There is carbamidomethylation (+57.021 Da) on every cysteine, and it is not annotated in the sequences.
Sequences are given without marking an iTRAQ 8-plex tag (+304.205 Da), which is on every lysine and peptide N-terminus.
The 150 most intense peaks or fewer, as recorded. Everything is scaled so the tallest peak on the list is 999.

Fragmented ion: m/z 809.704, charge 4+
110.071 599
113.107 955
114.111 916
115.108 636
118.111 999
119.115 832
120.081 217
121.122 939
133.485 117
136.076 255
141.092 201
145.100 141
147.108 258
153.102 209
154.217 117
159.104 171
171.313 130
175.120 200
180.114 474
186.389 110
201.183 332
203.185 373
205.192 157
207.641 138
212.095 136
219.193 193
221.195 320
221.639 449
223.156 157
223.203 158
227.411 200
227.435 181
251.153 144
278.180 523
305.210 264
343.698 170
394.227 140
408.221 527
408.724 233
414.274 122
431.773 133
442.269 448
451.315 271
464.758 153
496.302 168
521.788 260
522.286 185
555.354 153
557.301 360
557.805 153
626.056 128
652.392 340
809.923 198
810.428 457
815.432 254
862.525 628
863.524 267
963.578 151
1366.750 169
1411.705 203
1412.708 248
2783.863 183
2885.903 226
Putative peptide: HLMELNALDKQEELTPLGVHLAR
Match confidence: very strong, 99%
Alternative assignments: none in contention
Modified residues: only the fixed ones; Elemental formula: C129[13C]14H239N39[15N]2O41S; Monoisotopic mass: 3234.8008 Da; Bonds covered: 12 of 22; Taxon: Capra hircus; Observed mass: 3234.787 Da
Peak labels:
- 175.120: y1 +R
- 496.302: y4 +HLA
- 652.392: y6 +GV
- 862.525: y8 +PL
- 431.773: y8++
- 963.578: y9 +T
- 442.269: b1 +H
- 221.639: b1++
- 555.354: b2 +L
- 278.180: b2++
- 343.698: b3++ +M
- 815.432: b4 +E
- 408.221: b4++
- 464.758: b5++ +L
- 521.788: b6++ +N
- 557.301: b7++ +A
- 414.274: a1
- 110.071: H immonium
- 305.210: tag ion
- 113.107: tag reporter
- 114.111: tag reporter
- 115.108: tag reporter
- 118.111: tag reporter
- 119.115: tag reporter
- 121.122: tag reporter
- 408.724: b4++ isotope
- 522.286: b6++ isotope
- 557.805: b7++ isotope
- 863.524: y8 isotope

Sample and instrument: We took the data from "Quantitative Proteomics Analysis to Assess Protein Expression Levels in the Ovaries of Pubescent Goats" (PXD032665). Species of origin: Capra hircus. Sample conditions: strain: Anhui white goat; material: ovary; itraq mix: prepubertal and pubertal ovaries. Digested with trypsin. Mass spectrometer: Q Exactive HF.